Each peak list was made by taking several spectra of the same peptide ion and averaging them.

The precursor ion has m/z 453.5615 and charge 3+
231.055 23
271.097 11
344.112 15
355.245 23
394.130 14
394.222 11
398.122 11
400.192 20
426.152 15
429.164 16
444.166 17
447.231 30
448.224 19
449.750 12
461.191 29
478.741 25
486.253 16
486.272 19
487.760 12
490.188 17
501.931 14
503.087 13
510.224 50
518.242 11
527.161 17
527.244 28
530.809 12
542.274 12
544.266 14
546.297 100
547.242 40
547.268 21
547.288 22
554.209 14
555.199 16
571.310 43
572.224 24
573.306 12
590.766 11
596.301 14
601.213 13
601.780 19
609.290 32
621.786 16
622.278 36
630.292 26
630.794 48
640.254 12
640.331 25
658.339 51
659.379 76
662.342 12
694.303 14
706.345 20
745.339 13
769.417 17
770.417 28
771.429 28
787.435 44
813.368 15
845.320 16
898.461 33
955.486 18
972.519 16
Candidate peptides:
- VGDN[Deamidated]GQQLVYHK [firm, 98%]
PTMs: deamidation on N4
Chemical formula: C59H91N17O20
Share of listed intensity explained: 39%
Bond coverage: 9 of 11
Residues the ladder does not order: Y10-K12
Annotation:
231.055 23 unknown
271.097 11 unknown
344.112 15 unknown
355.245 23 unknown
394.130 14 unknown
394.222 11 y6 2+
398.122 11 unknown
400.192 20 internal-VYH
426.152 15 b5-H2O
429.164 16 internal-N[Deamidated]GQQ
444.166 17 b5
447.231 30 y3
448.224 19 unknown
449.750 12 unknown
461.191 29 unknown
478.741 25 unknown
486.253 16 unknown
486.272 19 unknown
487.760 12 unknown
490.188 17 unknown
501.931 14 unknown
503.087 13 unknown
510.224 50 unknown
518.242 11 unknown
527.161 17 unknown
527.244 28 unknown
530.809 12 unknown
542.274 12 unknown
544.266 14 y9 2+
546.297 100 y4
547.242 40 unknown
547.268 21 unknown
547.288 22 unknown
554.209 14 b6-H2O
555.199 16 b6-NH3
571.310 43 unknown
572.224 24 b6
573.306 12 unknown
590.766 11 unknown
596.301 14 unknown
601.213 13 unknown
601.780 19 y10 2+
609.290 32 unknown
621.786 16 y11-NH3 2+
622.278 36 unknown
630.292 26 y11 2+
630.794 48 unknown
640.254 12 unknown
640.331 25 unknown
658.339 51 unknown
659.379 76 y5
662.342 12 unknown
694.303 14 unknown
706.345 20 unknown
745.339 13 unknown
769.417 17 unknown
770.417 28 y6-NH3
771.429 28 unknown
787.435 44 y6
813.368 15 b8
845.320 16 unknown
898.461 33 y7-NH3
955.486 18 y8-NH3
972.519 16 y8

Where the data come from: organism=Zea mays. Dissociation method: CID.